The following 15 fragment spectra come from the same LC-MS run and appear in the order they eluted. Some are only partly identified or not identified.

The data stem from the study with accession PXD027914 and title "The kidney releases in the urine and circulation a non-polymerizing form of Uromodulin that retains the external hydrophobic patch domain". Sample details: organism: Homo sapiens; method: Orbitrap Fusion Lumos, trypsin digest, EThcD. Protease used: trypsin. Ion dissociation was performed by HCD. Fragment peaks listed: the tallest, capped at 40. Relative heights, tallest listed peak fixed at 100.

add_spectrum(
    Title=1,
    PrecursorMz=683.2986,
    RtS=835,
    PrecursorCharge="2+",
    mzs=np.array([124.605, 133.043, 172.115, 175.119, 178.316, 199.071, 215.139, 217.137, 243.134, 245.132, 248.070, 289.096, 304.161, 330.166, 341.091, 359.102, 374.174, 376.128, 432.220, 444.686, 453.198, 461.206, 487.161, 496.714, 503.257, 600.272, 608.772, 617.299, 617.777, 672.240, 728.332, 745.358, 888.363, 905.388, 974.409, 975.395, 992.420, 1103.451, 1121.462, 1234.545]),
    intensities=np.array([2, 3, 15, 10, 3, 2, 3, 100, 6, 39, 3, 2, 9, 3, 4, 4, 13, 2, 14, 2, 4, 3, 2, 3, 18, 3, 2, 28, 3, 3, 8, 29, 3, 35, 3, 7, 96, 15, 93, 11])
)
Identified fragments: 133.043 [C(cam) immonium]; 175.119 [y1]; 215.139 [internal-LE-CO]; 217.137 [a2]; 243.134 [internal-LE]; 245.132 [b2]; 248.070 [internal-SC(cam)]; 289.096 [internal-C(cam)Q]; 304.161 [y2]; 330.166 [internal-LES]; 374.174 [b3]; 376.128 [internal-SC(cam)Q]; 432.220 [y3]; 444.686 [y7-NH3 2+]; 453.198 [y7 2+]; 461.206 [b4]; 496.714 [y8 2+]; 503.257 [y4]; 600.272 [y5-NH3]; 608.772 [y10-H2O 2+]; 617.299 [y5]; 617.777 [y10 2+]; 728.332 [y6-NH3]; 745.358 [y6]; 888.363 [y7-NH3]; 905.388 [y7]; 974.409 [y8-H2O]; 975.395 [y8-NH3]; 992.420 [y8]; 1103.451 [y9-H2O]; 1121.462 [y9]; 1234.545 [y10]
Proposed peptide: MLESC(cam)QNAQER
Confidence: 99%
Runners-up: none in contention

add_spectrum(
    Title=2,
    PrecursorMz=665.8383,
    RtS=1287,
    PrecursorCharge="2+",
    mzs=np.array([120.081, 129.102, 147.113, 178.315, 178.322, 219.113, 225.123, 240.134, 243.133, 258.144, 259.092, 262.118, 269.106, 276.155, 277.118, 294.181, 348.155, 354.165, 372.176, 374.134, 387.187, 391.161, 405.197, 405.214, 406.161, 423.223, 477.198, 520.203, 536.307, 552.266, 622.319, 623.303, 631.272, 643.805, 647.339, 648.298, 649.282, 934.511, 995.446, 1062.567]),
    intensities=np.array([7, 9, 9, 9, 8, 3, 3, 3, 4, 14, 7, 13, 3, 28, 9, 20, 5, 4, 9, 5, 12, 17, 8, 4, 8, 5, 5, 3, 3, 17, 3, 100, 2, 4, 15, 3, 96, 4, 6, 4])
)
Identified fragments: 269.106 [b2]; 934.511 [y8]; 1062.567 [y9]
Proposed peptide: MHQAIAVYQNR
Confidence: 60%
Runners-up: anything else (40%)

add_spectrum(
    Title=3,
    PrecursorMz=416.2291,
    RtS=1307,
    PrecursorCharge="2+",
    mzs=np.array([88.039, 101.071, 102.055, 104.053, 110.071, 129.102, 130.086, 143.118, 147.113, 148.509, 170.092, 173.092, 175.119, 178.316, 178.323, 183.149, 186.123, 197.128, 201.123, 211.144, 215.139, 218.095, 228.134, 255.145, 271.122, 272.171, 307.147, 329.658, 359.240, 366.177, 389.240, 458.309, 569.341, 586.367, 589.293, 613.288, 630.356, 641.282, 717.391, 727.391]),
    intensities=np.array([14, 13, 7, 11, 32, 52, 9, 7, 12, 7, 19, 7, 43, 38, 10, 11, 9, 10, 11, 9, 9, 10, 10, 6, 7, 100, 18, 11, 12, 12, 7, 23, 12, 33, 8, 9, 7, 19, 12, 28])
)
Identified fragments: 101.071 [Q immonium]; 104.053 [M immonium]; 175.119 [y1]; 218.095 [a2]; 359.240 [y3]; 458.309 [y4]; 569.341 [y5-NH3]; 586.367 [y5]
Proposed peptide: NMQVLAR
Confidence: 90%
Runners-up: none in contention

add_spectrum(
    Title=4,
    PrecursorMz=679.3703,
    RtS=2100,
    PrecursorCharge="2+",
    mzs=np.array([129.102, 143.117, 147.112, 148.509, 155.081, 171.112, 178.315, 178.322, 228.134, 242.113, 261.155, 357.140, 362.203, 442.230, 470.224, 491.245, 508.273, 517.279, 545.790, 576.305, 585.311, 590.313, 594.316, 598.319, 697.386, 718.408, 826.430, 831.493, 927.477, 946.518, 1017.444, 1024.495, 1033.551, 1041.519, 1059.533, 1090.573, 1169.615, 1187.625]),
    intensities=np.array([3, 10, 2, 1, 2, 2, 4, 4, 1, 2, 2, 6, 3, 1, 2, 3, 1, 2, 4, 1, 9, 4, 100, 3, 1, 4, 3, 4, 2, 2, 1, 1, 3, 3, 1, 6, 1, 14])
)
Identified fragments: 129.102 [y1-H2O]; 143.117 [a2]; 147.112 [y1]; 155.081 [internal-PG]; 171.112 [b2]; 242.113 [internal-PGS]; 261.155 [y2]; 357.140 [internal-PGSD]; 362.203 [y3]; 470.224 [internal-PGSDI]; 491.245 [y4]; 508.273 [y9-H2O 2+]; 517.279 [y9 2+]; 545.790 [y10 2+]; 585.311 [y11-H2O 2+]; 590.313 [y5]; 594.316 [y11 2+]; 598.319 [internal-PGSDIK]; 718.408 [y6]; 831.493 [y7]; 946.518 [y8]; 1033.551 [y9]; 1090.573 [y10]; 1169.615 [y11-H2O]; 1187.625 [y11]
Proposed peptide: GIPGSDIKVETNK
Confidence: 99%
Runners-up: none in contention

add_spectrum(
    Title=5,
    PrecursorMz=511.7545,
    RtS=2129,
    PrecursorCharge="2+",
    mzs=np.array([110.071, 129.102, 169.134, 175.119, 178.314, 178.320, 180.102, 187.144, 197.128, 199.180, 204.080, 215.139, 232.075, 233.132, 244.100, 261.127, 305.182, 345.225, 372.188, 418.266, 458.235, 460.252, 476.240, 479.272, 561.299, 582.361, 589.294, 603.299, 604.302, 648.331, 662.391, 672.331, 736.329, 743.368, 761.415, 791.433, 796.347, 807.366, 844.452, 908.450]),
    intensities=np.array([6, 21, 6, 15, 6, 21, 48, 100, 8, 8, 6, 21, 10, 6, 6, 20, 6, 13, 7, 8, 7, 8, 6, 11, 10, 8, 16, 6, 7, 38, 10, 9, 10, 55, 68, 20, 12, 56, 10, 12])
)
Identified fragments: 129.102 [y1-H2O]; 204.080 [a2]; 232.075 [b2]; 305.182 [y3]; 418.266 [y4]; 476.240 [y8 2+]; 662.391 [y6]; 791.433 [y7]
Proposed peptide: AC(cam)EMILASK
Confidence: 90%
Runners-up: none in contention
Likely co-fragmented peptide: TIAM(ox)EDGLR/2 at m/z 511.25, with 175.119 [y1]; 215.139 [b2]; 345.225 [y3]; 460.252 [y4]; 589.294 [y5]; 736.329 [y6]; 807.366 [y7]

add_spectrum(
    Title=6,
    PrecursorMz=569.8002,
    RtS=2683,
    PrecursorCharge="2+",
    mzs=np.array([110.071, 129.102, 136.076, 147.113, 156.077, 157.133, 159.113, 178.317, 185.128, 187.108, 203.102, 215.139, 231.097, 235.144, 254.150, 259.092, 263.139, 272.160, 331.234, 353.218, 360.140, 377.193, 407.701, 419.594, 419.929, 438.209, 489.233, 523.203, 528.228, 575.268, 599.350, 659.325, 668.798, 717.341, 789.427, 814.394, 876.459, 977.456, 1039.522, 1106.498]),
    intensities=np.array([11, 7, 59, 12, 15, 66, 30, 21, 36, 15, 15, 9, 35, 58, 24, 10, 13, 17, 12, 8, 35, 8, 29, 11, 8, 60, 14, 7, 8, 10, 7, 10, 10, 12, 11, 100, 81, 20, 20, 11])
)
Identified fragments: 129.102 [y1-H2O]; 136.076 [Y immonium]; 147.113 [y1]; 235.144 [a2]; 263.139 [b2]; 331.234 [y3]; 789.427 [y7]; 876.459 [y8]; 1039.522 [y9]
Proposed peptide: VYSNNMVALK
Confidence: 99%
Runners-up: none in contention

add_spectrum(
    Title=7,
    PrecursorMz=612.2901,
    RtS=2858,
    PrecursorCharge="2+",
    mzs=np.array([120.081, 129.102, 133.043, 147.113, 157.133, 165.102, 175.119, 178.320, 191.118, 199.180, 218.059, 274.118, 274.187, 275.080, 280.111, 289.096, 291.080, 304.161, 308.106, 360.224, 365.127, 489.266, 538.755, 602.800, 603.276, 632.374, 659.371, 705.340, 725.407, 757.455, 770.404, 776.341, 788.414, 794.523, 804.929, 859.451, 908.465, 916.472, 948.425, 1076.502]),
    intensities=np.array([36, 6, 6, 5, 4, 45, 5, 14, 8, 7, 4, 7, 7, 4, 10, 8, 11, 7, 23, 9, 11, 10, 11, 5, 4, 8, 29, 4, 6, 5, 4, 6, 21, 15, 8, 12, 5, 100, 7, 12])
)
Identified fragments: 120.081 [F immonium]; 129.102 [y1-H2O]; 133.043 [C(cam) immonium]; 147.113 [y1]; 218.059 [internal-C(cam)G]; 280.111 [a2]; 289.096 [internal-C(cam)GA]; 308.106 [b2]; 360.224 [y3]; 365.127 [b3]; 489.266 [y4]; 538.755 [y10 2+]; 659.371 [y6]; 770.404 [y7-H2O]; 788.414 [y7]; 859.451 [y8]; 916.472 [y9]; 1076.502 [y10]
Proposed peptide: FC(cam)GAEGLENVK
Confidence: 99%
Runners-up: none in contention

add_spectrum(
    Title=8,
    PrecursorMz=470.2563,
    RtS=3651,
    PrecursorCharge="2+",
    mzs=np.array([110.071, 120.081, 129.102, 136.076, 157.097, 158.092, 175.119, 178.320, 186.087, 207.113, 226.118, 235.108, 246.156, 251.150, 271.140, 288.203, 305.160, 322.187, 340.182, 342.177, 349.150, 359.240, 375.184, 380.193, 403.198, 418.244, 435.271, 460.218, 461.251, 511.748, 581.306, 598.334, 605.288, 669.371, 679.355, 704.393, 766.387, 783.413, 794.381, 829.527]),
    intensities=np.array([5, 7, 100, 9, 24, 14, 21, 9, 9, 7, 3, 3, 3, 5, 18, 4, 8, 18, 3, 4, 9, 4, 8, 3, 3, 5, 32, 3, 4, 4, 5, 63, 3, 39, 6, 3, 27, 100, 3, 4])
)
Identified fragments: 120.081 [F immonium]; 129.102 [a2]; 136.076 [Y immonium]; 157.097 [b2]; 158.092 [y1-NH3]; 175.119 [y1]; 186.087 [internal-NA]; 207.113 [internal-AY-CO]; 235.108 [internal-AY]; 271.140 [b3]; 305.160 [y2-NH3]; 322.187 [y2]; 342.177 [b4]; 349.150 [internal-NAY]; 418.244 [y3-NH3]; 435.271 [y3]; 461.251 [parent-H2O 2+]; 581.306 [y4-NH3]; 598.334 [y4]; 669.371 [y5]; 766.387 [y6-NH3]; 783.413 [y6]
Proposed peptide: GVNAYLFR
Confidence: 98%
Runners-up: none in contention

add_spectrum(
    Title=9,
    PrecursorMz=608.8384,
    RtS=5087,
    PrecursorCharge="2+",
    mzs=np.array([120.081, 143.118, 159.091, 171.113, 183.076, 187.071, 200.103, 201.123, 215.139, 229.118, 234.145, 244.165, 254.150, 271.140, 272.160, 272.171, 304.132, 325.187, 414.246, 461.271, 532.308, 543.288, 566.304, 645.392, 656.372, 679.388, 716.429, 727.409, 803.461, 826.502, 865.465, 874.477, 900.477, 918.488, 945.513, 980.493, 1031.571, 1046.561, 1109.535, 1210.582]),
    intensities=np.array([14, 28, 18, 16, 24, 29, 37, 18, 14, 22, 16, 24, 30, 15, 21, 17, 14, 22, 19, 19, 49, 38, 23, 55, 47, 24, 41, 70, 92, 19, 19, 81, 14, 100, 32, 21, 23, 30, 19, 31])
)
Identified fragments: 120.081 [F immonium]; 143.118 [a2]; 171.113 [b2]; 244.165 [a3]; 254.150 [b3-H2O]; 272.160 [b3]; 272.171 [y2]; 325.187 [b4-H2O]; 414.246 [y4]; 543.288 [y5]; 656.372 [y6]; 727.409 [y7]; 1046.561 [y10]
Proposed peptide: GITAFALEAAPR
Confidence: 99%
Runners-up: none in contention
Likely co-fragmented peptide: ADLDSALANLSK/2 at m/z 609.32, with 187.071 [b2]; 234.145 [y2]; 461.271 [y4]; 532.308 [y5]; 645.392 [y6]; 716.429 [y7]; 803.461 [y8]; 918.488 [y9]; 1031.571 [y10]

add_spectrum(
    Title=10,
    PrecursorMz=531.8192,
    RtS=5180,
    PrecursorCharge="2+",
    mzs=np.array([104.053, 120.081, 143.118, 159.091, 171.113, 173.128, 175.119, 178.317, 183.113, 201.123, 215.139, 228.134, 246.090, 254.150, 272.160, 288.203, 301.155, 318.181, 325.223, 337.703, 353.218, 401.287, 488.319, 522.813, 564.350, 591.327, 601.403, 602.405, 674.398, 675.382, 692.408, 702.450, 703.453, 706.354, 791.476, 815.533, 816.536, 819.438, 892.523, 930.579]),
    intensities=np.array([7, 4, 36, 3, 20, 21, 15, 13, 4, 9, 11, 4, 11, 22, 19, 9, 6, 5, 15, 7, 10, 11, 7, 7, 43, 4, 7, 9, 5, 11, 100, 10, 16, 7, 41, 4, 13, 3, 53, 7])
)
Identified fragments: 143.118 [a2]; 171.113 [b2]; 173.128 [internal-TV-CO]; 175.119 [y1]; 183.113 [internal-TV-H2O]; 201.123 [internal-TV]; 215.139 [internal-LT]; 228.134 [internal-VQ]; 254.150 [b3-H2O]; 272.160 [b3]; 288.203 [y2]; 353.218 [b4-H2O]; 401.287 [y3]; 522.813 [parent-H2O 2+]; 564.350 [y4]; 675.382 [y5-NH3]; 692.408 [y5]; 791.476 [y6]; 892.523 [y7]
Proposed peptide: GLTVQYLLR
Confidence: 99%
Runners-up: none in contention

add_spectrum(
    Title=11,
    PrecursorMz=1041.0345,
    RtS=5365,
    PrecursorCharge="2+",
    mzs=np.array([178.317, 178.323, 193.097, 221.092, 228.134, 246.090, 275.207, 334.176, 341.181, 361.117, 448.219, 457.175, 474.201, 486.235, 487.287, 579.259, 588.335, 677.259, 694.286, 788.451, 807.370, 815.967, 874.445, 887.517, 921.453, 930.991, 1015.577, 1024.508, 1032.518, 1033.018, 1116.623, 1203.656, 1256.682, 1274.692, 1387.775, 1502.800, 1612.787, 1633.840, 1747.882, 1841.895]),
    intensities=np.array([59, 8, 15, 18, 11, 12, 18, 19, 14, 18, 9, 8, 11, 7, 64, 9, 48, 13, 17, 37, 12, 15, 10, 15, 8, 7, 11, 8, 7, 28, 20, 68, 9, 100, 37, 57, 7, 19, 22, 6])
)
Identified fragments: 193.097 [a2]; 221.092 [b2]; 228.134 [internal-IN]; 246.090 [internal-NM]; 275.207 [y2]; 334.176 [b3]; 341.181 [internal-PDK]; 361.117 [internal-NMD]; 448.219 [b4]; 474.201 [internal-INMD]; 487.287 [y4]; 579.259 [b5]; 588.335 [y5]; 677.259 [b6-NH3]; 694.286 [b6]; 788.451 [y7]; 807.370 [b7]; 874.445 [y16 2+]; 887.517 [y8]; 930.991 [y17 2+]; 1015.577 [y9]; 1032.518 [parent-NH3 2+]; 1116.623 [y10]; 1203.656 [y11]; 1256.682 [y12-H2O]; 1274.692 [y12]; 1387.775 [y13]; 1502.800 [y14]; 1633.840 [y15]; 1747.882 [y16]
Proposed peptide: GYINMDIASTQVSITPDKK
Confidence: 99%
Runners-up: none in contention

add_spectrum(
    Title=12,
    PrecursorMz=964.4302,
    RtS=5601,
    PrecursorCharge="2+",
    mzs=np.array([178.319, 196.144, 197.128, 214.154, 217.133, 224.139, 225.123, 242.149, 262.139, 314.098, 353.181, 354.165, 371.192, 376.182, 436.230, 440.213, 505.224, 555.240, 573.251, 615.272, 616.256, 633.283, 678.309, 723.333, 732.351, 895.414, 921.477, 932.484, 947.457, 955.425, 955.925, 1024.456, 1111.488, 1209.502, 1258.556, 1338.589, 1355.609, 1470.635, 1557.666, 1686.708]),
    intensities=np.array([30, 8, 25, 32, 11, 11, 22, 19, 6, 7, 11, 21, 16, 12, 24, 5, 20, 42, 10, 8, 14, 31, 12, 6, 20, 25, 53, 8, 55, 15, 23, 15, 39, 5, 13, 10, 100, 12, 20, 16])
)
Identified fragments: 214.154 [a2]; 224.139 [b2-H2O]; 225.123 [b2-NH3]; 242.149 [b2]; 262.139 [y2]; 353.181 [b3-H2O]; 354.165 [b3-NH3]; 371.192 [b3]; 376.182 [y3]; 440.213 [b4-H2O]; 505.224 [y4]; 555.240 [b5-H2O]; 573.251 [b5]; 615.272 [y5-H2O]; 616.256 [y5-NH3]; 633.283 [y5]; 678.309 [y11 2+]; 723.333 [internal-PFSEYV]; 732.351 [y6]; 895.414 [y7]; 955.425 [parent-H2O 2+]; 955.925 [parent-NH3 2+]; 1024.456 [y8]; 1111.488 [y9]; 1258.556 [y10]; 1338.589 [y11-NH3]; 1355.609 [y11]; 1470.635 [y12]; 1557.666 [y13]; 1686.708 [y14]
Proposed peptide: QLESDPFSEYVQENDK
Confidence: 99%
Runners-up: none in contention

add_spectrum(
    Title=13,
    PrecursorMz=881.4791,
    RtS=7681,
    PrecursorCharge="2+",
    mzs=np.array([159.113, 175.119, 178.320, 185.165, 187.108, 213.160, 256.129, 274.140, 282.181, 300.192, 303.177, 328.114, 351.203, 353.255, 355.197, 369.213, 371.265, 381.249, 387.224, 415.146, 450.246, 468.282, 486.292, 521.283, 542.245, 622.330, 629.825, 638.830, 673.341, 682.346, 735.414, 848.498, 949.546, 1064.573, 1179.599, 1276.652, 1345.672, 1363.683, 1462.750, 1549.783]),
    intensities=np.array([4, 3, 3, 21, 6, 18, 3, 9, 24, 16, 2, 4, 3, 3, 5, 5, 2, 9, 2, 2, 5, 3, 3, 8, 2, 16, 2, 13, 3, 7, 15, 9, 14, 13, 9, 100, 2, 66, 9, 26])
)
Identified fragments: 159.113 [internal-SV-CO]; 175.119 [y1]; 185.165 [a2]; 187.108 [internal-SV]; 213.160 [b2]; 256.129 [internal-SVS-H2O]; 274.140 [internal-SVS]; 282.181 [b3-H2O]; 300.192 [b3]; 303.177 [y2]; 328.114 [internal-PDD]; 381.249 [b4-H2O]; 387.224 [internal-ISVS]; 415.146 [internal-SPDD]; 450.246 [y3]; 468.282 [b5-H2O]; 486.292 [b5]; 521.283 [y4]; 542.245 [internal-PDDTL]; 622.330 [y5]; 629.825 [y11-H2O 2+]; 638.830 [y11 2+]; 673.341 [y12-H2O 2+]; 682.346 [y12 2+]; 735.414 [y6]; 848.498 [y7]; 949.546 [y8]; 1064.573 [y9]; 1179.599 [y10]; 1276.652 [y11]; 1345.672 [y12-H2O]; 1363.683 [y12]; 1462.750 [y13]; 1549.783 [y14]
Proposed peptide: VISVSPDDTLLTAFQR
Confidence: 90%
Runners-up: none in contention

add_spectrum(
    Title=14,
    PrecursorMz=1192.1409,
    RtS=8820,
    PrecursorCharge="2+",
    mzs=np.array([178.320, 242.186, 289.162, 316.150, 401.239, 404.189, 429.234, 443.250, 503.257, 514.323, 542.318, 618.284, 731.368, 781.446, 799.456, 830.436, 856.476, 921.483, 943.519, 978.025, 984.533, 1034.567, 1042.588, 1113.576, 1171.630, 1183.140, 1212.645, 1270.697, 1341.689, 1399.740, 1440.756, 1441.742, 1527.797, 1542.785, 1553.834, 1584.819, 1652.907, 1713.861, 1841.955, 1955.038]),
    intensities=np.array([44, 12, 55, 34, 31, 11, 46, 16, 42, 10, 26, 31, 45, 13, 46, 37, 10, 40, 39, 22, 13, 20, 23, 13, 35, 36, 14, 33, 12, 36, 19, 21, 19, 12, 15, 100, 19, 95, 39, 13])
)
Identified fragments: 242.186 [internal-LK]; 289.162 [y2]; 316.150 [b3]; 401.239 [a4]; 404.189 [y3]; 429.234 [b4]; 443.250 [internal-TDIL]; 503.257 [y4]; 514.323 [a5]; 542.318 [b5]; 618.284 [y5]; 731.368 [y6]; 781.446 [b7-H2O]; 799.456 [b7]; 830.436 [y7]; 856.476 [b8]; 921.483 [y16 2+]; 943.519 [y8]; 978.025 [y17 2+]; 984.533 [b9]; 1034.567 [y18 2+]; 1042.588 [y9]; 1113.576 [b10]; 1171.630 [y10]; 1183.140 [parent-H2O 2+]; 1212.645 [b11]; 1270.697 [y11]; 1341.689 [b12]; 1399.740 [y12]; 1440.756 [b13]; 1527.797 [y13]; 1553.834 [b14]; 1584.819 [y14]; 1652.907 [b15]; 1713.861 [y15]; 1841.955 [y16]; 1955.038 [y17]
Proposed peptide: VTDILKEGQEVEVLVLDVDNR
Confidence: 99%
Runners-up: none in contention

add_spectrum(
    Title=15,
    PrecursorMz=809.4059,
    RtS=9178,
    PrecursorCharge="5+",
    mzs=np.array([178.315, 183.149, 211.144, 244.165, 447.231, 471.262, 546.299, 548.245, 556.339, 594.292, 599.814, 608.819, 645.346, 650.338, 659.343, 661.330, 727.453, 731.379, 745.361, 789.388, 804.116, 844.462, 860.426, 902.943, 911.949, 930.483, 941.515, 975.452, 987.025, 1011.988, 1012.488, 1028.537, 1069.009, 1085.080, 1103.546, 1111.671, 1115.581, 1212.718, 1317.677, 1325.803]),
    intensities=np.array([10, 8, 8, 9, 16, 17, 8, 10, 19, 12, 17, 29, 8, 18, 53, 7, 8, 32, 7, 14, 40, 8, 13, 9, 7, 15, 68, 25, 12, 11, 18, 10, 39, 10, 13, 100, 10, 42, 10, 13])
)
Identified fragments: 447.231 [y4]; 471.262 [y9 2+]; 546.299 [y5]; 731.379 [y7]; 745.361 [b21 3+]; 844.462 [y8]; 902.943 [b17-H2O 2+]; 911.949 [b17 2+]; 941.515 [y9]; 1011.988 [b19 2+]; 1012.488 [b19 2+ M+1]; 1069.009 [b20 2+]
Proposed peptide: FAAHSAVVDMQHLNSLTEANPLVMSFYQPLGQVSGQR
Confidence: 90%
Runners-up: none in contention
Likely co-fragmented peptide: ERFDIQADKLTPTELLNALLK/3 at m/z 810.12, with 548.245 [b4]; 661.330 [b5]; 789.388 [b6]; 860.426 [b7]; 975.452 [b8]; 1103.546 [b9]; 1111.671 [y10]; 1212.718 [y11]; 1317.677 [b11]; 1325.803 [y12]